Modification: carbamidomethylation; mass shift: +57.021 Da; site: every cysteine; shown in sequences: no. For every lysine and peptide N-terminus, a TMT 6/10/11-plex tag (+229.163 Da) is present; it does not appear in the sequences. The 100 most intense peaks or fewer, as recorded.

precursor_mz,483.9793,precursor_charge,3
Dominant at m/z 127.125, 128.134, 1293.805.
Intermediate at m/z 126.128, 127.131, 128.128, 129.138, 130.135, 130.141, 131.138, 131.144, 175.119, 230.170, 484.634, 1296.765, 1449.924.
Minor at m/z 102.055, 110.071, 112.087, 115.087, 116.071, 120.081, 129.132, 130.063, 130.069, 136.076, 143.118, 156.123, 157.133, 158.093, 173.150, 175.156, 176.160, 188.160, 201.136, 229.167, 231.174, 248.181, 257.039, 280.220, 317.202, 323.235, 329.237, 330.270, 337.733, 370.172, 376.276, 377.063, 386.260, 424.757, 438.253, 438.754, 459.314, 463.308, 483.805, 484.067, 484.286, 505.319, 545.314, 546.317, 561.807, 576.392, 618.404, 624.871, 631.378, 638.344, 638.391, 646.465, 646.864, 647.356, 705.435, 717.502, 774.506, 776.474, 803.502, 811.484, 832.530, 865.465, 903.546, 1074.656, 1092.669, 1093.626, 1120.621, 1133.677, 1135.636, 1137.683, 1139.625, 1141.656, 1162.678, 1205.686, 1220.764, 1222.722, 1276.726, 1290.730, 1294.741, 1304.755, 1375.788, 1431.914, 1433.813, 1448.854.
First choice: SKASLEK [good, 90%]
PTMs: only the fixed ones | Monoisotopic mass: 1448.9171 Da | Cleavages seen: 6 of 6 | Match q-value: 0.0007 | Taxon: Homo sapiens | Residues the ladder does not order: none
Matched peaks: 376.276 -> y_1, 505.319 -> y_2, 618.404 -> y_3, 705.435 -> y_4, 776.474 -> y_5, 317.202 -> b_1, 337.733 -> b_2++, 832.530 -> b_4, 1074.656 -> b_6, 646.465 -> a_2, 717.502 -> a_3, 1449.924 -> p, 102.055 -> Imm-E, 230.170 -> cleaved tag, 126.128 -> tag reporter, 127.125 -> tag reporter, 127.131 -> tag reporter, 128.128 -> tag reporter, 128.134 -> tag reporter, 129.132 -> tag reporter, 129.138 -> tag reporter, 130.135 -> tag reporter, 130.141 -> tag reporter, 131.138 -> tag reporter, 131.144 -> tag reporter, 231.174 -> cleaved tag 13C

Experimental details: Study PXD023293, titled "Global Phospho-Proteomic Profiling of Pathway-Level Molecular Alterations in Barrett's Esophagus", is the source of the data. The sample originates from Homo sapiens. Experimental condition: material: esophageal biopsy; multiplexed: Barrett's esophagus, paired adjacent normal and non-Barrett's control biopsies. Cleavage enzyme: trypsin. MS instrument: Q Exactive HF-X. Charge deconvolution was applied to those fragments whose charge was readable.